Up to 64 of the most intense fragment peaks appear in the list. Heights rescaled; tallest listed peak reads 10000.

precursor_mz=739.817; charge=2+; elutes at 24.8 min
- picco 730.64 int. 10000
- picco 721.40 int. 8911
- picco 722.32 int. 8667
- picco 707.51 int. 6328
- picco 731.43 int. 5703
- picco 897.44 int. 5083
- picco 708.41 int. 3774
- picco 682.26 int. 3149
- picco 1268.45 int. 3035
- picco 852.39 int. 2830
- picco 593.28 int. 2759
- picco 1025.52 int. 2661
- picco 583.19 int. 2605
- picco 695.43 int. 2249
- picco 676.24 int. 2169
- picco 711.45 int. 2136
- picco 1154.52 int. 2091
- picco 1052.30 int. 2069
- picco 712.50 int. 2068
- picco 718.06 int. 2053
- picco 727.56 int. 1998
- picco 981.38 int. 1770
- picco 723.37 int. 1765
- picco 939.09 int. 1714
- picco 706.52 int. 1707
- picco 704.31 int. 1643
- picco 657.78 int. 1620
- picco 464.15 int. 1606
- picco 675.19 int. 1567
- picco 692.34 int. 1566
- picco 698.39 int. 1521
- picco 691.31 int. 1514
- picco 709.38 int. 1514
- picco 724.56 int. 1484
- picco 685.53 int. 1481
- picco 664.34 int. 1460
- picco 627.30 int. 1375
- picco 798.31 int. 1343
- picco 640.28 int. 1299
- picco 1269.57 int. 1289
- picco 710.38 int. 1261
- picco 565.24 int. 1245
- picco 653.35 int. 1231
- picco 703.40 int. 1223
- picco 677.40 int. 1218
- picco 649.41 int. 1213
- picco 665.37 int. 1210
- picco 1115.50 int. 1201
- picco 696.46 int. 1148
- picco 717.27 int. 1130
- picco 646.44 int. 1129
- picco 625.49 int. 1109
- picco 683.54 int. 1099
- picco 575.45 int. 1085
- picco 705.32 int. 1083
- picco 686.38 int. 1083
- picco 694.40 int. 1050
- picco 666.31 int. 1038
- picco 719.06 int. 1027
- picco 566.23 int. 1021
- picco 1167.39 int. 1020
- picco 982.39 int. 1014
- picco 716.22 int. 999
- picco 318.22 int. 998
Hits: {"PLTDAEC[+57.0215]VEC[+57.0215]ER": "99%"}
Modified residues: carbamidomethylation on C7 and carbamidomethylation on C10
Chemical formula: C58H95N17O24S2
Calculated mass: 1477.6177 Da
Matched intensity: 25%
Bonds covered: 9 of 11
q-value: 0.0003
Measured neutral mass: 1477.619 Da
Peptide ends: one end was not made by the enzyme
Stretches of unproven order: C10-R12
Peak annotations:
y3 464.15
y4 593.28
y5 692.34
y6 852.39
y7 981.38
y8 1052.30
y9 1167.39
y10 1268.45
y11^2+ 691.31
b6 627.30
y11-H2O^2+ 682.26
prec-H2O^2+ 730.64
y7 iso1 982.39
y10 iso1 1269.57

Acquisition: Sample conditions: run type: standard; material: synthetic tryptic peptide pool. Mass spectrometer: Orbitrap Fusion ETD. Fragmentation method: CID. Fragment masses are of low resolution, good to about 0.5 m/z. The peptides are synthetic standards.